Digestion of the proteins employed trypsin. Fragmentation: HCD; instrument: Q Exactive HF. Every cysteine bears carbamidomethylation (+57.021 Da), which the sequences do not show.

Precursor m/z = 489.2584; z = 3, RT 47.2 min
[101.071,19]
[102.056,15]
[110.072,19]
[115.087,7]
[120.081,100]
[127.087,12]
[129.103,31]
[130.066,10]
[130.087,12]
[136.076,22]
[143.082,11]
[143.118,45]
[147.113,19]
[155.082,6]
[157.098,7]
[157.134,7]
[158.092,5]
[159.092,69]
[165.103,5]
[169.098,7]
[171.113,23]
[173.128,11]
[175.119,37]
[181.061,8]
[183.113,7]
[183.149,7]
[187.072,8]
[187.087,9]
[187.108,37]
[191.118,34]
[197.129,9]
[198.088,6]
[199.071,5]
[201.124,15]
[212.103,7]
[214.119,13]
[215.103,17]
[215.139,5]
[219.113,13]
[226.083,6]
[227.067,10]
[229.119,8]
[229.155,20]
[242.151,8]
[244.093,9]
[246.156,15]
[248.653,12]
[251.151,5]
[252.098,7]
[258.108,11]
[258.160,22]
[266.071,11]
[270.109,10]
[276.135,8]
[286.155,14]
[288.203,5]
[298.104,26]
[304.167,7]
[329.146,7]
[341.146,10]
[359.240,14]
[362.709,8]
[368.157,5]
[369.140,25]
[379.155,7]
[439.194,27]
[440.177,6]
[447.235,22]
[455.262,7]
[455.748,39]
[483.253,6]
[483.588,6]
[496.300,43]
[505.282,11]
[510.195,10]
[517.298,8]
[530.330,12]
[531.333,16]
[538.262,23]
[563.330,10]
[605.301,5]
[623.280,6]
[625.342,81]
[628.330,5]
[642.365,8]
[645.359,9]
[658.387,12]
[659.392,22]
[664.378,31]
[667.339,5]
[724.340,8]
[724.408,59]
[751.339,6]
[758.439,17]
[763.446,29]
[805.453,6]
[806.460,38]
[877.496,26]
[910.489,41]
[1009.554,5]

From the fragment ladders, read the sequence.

The precursor at m/z 489.2584 with charge 3+ has a neutral mass of 1464.753 Da.

Series: y; read from: C-terminus; start: water plus a proton (19.018):
y1 175.119: +156.101 = R
y2 246.156: +71.037 = A
y3 359.240: +113.084 = L/I
y4 496.300: +137.060 = H
y5 625.342: +129.042 = E
y6 724.408: +99.066 = V
y7 910.489: +186.081 = W
y8 1009.554: +99.065 = V
How far from the last y ion to MH+? 456.21 = a gap, not read here

Result: [456.21 Da]VWVEHLAR, incomplete where a mass is shown. L is written for L/I.

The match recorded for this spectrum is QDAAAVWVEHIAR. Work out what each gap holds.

- QDAAA: calculated 456.197, observed 456.21
Its calculated mass is 1464.747 Da, and the precursor gives 1464.753.

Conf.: 99%
Assigned peaks:
625.342  y5
159.092  imm W
724.408  y6
143.118  internal-AV-CO
496.300  y4
910.489  y7
455.748  y7 2+
175.119  y1
439.194  b5-H2O
298.104  b3-NH3
369.140  b4-NH3
538.262  b6-H2O
171.113  internal-AV
447.235  y7-NH3 2+
258.160  internal-VW-CO
110.072  imm H
101.071  a1
102.056  imm E
246.156  y2
201.124  internal-VE-CO
359.240  y3
286.155  internal-VW
214.119  internal-AAA
248.653  y4 2+
505.282  y8 2+
143.082  internal-AA
258.108  internal-DAA
227.067  b2-NH3
244.093  b2
229.119  internal-VE
362.709  y6 2+
724.340  b7-H2O
187.072  internal-DA
242.151  internal-AAV
329.146  internal-DAAA
115.087  internal-AA-CO
304.167  y5-H2O 2+
483.588  prec-H2O 3+ 13C
440.177  b5-NH3
226.083  b2-H2O
483.253  prec-H2O 3+
1009.554  y8
251.151  internal-HI
368.157  b4-H2O
158.092  y1-NH3